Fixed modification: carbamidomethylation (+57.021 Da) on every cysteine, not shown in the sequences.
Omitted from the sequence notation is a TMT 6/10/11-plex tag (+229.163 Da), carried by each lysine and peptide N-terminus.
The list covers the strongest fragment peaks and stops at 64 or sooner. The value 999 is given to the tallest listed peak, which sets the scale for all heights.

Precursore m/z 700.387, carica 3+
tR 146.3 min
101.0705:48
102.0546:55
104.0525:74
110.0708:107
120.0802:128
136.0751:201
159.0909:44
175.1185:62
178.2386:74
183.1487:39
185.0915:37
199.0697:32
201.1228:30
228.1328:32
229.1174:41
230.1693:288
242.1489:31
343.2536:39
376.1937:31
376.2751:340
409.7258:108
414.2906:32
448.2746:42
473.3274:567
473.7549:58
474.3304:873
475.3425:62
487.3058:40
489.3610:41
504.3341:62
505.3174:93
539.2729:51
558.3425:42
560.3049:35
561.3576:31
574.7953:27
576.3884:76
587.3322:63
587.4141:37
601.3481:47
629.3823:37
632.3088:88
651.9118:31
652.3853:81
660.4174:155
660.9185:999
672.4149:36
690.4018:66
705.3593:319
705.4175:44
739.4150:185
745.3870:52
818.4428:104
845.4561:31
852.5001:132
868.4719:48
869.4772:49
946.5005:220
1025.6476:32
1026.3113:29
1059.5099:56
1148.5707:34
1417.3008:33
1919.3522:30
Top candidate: ATTSDLQMAVLSFEK
Confidence: almost certain
Could also be: none found
Molecular formula: C87[13C]8H157N19[15N]2O29S | Calculated mass: 2098.1386 Da | Matched intensity: 31% | Organism: Felis catus | Precursor neutral mass: 2098.139 Da | Residues whose order the peaks leave open: A1-D5, M8-A9
Explained peaks: 101.07 (Q immonium); 102.05 (E immonium); 104.05 (M immonium); 120.08 (F immonium); 230.17 (tag ion); 376.28 (y1); 487.31 (y2-H2O); 505.32 (y2); 652.39 (y3); 705.36 (b5); 739.42 (y4); 818.44 (b6); 852.50 (y5); 946.50 (b7); 1148.57 (b9)

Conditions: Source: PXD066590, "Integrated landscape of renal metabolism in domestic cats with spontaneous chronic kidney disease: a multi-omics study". The analysed material came from Felis catus. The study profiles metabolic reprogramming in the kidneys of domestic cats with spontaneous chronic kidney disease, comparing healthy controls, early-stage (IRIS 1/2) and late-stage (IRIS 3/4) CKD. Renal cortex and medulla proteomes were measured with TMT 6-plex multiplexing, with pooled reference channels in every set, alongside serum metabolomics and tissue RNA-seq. The sample: material: kidney cortex. Digested with trypsin. MS used: Orbitrap Fusion Lumos.